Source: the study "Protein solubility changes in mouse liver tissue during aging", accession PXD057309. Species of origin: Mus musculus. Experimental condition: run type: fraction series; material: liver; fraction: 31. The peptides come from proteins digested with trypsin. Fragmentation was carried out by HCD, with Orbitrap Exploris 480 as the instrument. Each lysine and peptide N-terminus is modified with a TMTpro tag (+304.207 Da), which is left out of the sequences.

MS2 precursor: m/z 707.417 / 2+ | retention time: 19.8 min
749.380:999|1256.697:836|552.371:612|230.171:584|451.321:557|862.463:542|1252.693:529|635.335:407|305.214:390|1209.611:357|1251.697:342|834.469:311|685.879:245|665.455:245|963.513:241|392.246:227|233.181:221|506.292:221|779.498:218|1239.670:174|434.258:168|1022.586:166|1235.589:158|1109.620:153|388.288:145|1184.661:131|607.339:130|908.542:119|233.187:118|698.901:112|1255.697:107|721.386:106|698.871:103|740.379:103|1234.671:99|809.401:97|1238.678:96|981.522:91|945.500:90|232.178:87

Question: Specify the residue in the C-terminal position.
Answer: Lysine, i.e. K.

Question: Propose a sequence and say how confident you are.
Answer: SNENITK 99%

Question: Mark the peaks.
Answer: 305.214 whole tag; 392.246 b1; 451.321 y1; 506.292 b2; 552.371 y2; 607.339 a3; 635.335 b3; 665.455 y3; 698.901 precursor-17^2; 721.386 a4; 749.380 b4; 779.498 y4; 834.469 a5; 862.463 b5; 908.542 y5; 945.500 b6-18; 963.513 b6; 1022.586 y6

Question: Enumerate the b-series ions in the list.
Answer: b1, b2, b3, b4, b5 and b6.